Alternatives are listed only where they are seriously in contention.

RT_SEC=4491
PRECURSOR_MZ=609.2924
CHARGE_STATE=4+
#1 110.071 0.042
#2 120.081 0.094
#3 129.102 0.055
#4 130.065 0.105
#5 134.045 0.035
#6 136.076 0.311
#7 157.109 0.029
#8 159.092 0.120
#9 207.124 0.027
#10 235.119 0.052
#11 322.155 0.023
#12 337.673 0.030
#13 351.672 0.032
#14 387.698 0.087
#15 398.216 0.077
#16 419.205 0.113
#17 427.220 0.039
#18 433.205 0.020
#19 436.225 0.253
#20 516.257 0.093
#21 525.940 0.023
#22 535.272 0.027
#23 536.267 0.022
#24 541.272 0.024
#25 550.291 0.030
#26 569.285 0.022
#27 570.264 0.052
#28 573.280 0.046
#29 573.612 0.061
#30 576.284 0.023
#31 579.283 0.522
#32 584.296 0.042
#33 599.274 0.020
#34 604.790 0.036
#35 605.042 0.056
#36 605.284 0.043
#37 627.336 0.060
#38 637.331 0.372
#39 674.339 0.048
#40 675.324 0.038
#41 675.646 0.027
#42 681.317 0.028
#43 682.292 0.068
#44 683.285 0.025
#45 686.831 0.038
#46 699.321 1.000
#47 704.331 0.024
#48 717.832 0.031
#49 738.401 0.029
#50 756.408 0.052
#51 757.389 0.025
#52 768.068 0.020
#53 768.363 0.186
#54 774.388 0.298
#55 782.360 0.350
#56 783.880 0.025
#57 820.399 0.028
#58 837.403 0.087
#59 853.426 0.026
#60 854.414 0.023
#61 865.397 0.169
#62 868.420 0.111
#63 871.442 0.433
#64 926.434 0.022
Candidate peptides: {"RGPSWDPFRDWYPHSRLFD": "fairly high, 90%"}
Modified residues: none | Chemical formula: C114H152N32O29 | Mass error: +0.1 ppm | Share of listed intensity explained: 80% | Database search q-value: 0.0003 | From protein: Heat shock protein beta-1 (HSPB1, P04792) | Position in protein: 12-30 | Protein's organism: Homo sapiens | Neutral mass: 2433.140 Da | Residues whose order the peaks leave open: G2-S4, P7-Y12, S15-F18
Ion assignments: b6 = 699.321 | y13(3+) = 579.283 | y7 = 871.442 | y5 = 637.331 | b12(2+) = 782.360 | imm. Y = 136.076 | y6 = 774.388 | y7(2+) = 436.225 | internal-PFRDWY = 865.397 | imm. W = 159.092 | internal-FRD = 419.205 | y13(2+) = 868.420 | imm. F = 120.081 | internal-DPFR = 516.257 | y6(2+) = 387.698 | b4 = 398.216 | b6-NH3 = 682.292 | precursor-H2O(4+) isotope = 605.042 | y18(4+) = 570.264 | internal-PH = 235.119 | internal-FRDW = 605.284 | imm. H = 110.071 | b5 = 584.296 | y7-H2O(2+) = 427.220 | precursor-H2O(4+) = 604.790 | y1 = 134.045 | internal-PHSRLF = 738.401 | b6-H2O = 681.317 | internal-PH-CO = 207.124 | y7-H2O = 853.426 | b9-H2O(2+) = 541.272 | y7-NH3 = 854.414 | b10-NH3(2+) = 599.274

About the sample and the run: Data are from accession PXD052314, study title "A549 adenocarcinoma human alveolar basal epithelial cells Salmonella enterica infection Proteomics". Species in the dataset: Escherichia coli and Homo sapiens. Sample details: strain: A549; material: cells. Digestion protocol: none (no protease). Mass spectrometer: Orbitrap Exploris 480. Fragmentation method: HCD.